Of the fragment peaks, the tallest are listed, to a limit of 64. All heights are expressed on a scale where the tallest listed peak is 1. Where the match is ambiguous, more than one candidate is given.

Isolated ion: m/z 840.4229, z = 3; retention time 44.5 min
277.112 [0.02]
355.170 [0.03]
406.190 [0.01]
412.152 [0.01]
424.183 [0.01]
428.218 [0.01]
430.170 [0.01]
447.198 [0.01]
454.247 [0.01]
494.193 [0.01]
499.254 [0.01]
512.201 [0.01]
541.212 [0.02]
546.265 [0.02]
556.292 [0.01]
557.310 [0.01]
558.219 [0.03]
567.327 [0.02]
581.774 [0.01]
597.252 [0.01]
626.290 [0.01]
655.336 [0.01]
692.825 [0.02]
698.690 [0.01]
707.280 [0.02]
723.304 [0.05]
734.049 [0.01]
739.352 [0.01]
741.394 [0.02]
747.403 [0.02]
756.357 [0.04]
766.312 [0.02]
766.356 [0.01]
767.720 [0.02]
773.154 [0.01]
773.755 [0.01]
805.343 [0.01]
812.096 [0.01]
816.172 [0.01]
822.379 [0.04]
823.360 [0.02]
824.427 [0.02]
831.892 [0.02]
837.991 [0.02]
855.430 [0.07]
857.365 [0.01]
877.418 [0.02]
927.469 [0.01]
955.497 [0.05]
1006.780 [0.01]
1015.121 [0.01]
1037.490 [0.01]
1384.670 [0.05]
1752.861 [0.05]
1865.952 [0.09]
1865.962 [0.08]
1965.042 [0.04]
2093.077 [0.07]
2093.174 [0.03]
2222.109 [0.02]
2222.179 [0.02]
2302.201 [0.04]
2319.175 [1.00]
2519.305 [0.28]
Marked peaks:
| m/z | ion |
|---|---|
| 557.310 | y10++ |
| 927.469 | b9+ |
| 1752.861 | y15+ |
| 1865.952 | y16+ |
| 1965.042 | y17+ |
| 2093.077 | y19+ |
| 2222.109 | y20+ |
| 2319.175 | y21+ |
| 2519.305 | precursor+ |
Proposed sequence: SIPEGAVIC[Carbamidomethyl]NVEHHVGDRGVFAR, 0.90
Elemental formula: C108H171N35O33S
Matched intensity: 58%
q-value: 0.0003
From protein: Large ribosomal subunit protein uL2x (RPL8C, Q42064)
Protein positions: 106-128
Organism: Arabidopsis thaliana
Observed mass: 2518.247 Da

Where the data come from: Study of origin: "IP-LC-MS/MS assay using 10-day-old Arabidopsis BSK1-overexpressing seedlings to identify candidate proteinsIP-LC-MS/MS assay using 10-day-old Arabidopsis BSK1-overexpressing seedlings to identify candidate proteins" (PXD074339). The sample is from Arabidopsis thaliana. Experimental condition: material: seedlings; time: 10 days; extract: anti-GFP immunoprecipitation. The peptides come from proteins digested with trypsin. Precursors were fragmented using CID; instrument: timsTOF Pro.